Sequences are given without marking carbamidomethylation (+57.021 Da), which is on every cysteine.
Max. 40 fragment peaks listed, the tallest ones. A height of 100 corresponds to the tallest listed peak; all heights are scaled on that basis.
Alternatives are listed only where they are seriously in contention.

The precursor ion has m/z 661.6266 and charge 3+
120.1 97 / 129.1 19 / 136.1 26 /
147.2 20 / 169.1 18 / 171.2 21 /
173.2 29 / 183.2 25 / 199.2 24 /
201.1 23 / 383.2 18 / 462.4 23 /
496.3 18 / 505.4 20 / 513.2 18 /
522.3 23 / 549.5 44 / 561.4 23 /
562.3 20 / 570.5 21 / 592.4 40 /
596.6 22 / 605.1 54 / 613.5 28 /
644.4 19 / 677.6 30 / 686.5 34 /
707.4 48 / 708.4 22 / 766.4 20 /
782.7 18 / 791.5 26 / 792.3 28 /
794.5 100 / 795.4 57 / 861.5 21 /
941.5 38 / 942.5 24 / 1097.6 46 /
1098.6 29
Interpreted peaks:
147.2,y(1) +K
505.4,y(5)
592.4,y(6) +S
707.4,y(7) +D
794.5,y(8) +S
941.5,y(9) +F
570.5,y(11)(2+) +PT
792.3,y(14)(2+) +LYS(+79.97)
201.1,b(4)(2+)
129.1,y(1)-18
561.4,y(11)-18(2+)
605.1,y(12)-98(2+)
686.5,y(13)-98(2+)
791.5,y(15)-98(2+)
199.2,b(2)-18
383.2,b(4)-18
496.3,b(5)-18
120.1,imm. F
136.1,imm. Y
708.4,y(7) iso1
795.4,y(8) iso1
942.5,y(9) iso1
Best match: ESSPLYS(+79.97)PTFSDSTSAVK
Est. probability: 85%
Other possibilities: ESS(+79.97)PLYSPTFSDSTSAVK - 5%
The doubt is over which residue is modified.
Formula: C83H128N19O35P
Matched intensity: 63%
Bonds covered: 8 of 17
Source protein: Microtubule-associated protein 1B (MAP1B, P46821)
Organism: Homo sapiens

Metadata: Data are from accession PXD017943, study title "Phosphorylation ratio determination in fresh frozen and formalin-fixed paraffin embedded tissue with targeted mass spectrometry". Sample source (organism): Homo sapiens. Data acquired on Orbitrap Fusion Lumos. Low-resolution MS/MS; allow 0.5 m/z on fragment masses.